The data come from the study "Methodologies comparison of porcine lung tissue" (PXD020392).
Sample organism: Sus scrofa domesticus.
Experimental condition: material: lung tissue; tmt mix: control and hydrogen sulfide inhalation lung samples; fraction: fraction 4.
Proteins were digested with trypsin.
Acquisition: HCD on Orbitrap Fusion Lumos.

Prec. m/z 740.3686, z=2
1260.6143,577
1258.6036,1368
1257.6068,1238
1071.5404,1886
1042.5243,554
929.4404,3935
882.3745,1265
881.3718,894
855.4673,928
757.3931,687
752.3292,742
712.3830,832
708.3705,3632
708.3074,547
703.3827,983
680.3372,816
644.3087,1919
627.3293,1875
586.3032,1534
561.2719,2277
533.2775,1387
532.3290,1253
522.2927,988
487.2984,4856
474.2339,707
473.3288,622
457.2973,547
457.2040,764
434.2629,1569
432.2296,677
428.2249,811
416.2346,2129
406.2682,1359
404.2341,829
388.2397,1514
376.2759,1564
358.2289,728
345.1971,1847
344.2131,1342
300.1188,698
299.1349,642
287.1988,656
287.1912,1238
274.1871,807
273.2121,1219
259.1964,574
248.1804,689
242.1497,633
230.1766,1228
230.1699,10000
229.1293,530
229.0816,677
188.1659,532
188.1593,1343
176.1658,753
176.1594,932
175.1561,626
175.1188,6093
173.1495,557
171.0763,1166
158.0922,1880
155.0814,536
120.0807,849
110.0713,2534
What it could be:
- [TMT6plex]-DSEM[Oxidation]IGDLQAR (99%)
Mods: a TMT 6/10/11-plex tag on the N-terminus and oxidation on M4
Formula: C57[13C]4H103N16[15N]O23S
Theoretical neutral mass: 1478.7238 Da
Precursor mass error: -0.8 ppm
Explained intensity: 49%
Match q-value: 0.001
Measured neutral mass: 1478.723 Da
Peak labels:
175.1188: y1
487.2984: y4
345.1971: b1
432.2296: b2
561.2719: b3
708.3074: b4
158.0922: y1-NH3
229.1293: y2-NH3
855.4673: y8-CH4SO
1071.5404: y10-CH4SO
644.3087: b4-CH4SO
757.3931: b5-CH4SO
929.4404: b7-CH4SO
1042.5243: b8-CH4SO
404.2341: a2
533.2775: a3
708.3705: p-CH4SO++
230.1699: cleaved tag